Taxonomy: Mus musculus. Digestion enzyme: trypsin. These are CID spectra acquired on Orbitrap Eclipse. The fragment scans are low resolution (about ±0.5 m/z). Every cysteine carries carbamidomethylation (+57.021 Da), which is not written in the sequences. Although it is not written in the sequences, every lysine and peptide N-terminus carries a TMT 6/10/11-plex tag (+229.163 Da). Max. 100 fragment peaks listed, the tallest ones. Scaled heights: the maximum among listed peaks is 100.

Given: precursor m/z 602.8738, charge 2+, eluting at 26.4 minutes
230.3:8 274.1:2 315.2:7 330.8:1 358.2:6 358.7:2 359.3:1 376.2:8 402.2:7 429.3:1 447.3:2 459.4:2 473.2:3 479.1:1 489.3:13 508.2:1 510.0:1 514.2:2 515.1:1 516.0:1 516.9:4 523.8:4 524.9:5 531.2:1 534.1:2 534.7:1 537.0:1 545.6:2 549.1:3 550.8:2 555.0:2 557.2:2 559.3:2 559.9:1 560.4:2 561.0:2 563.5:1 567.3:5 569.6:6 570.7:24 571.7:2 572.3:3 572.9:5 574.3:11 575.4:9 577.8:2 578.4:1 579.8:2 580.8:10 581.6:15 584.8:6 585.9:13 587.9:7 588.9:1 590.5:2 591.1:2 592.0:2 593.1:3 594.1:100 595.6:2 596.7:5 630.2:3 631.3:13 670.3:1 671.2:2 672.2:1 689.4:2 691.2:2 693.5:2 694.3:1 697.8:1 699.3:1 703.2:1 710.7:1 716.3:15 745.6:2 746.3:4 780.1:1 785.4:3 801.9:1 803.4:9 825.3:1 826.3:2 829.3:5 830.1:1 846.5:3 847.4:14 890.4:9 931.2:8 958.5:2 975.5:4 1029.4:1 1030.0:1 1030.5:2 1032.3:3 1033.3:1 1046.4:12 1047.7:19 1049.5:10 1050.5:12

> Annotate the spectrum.
- y2 +VR, 274.1
- y4 +GA, 402.2
- y5 +S, 489.3
- y6 +K, 846.5
- b2 +EK, 716.3
- b3 +S, 803.4
- b6 +GAV, 1030.5
- y6-NH3, 829.3
- b3-H2O, 785.4
- prec-H2O++, 594.1

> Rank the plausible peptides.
{"EKSGAVR": "good, 85%"}

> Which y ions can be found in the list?
y2, y4, y5 and y6.

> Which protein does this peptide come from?
Attractin (Atrn, Q9WU60), residues 1408 to 1414.

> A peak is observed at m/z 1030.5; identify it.
The annotation at m/z 1030.5 is b6, which stands for the first 6 residues (EKSGAV), charge 1+.

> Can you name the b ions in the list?
b2, b3 and b6.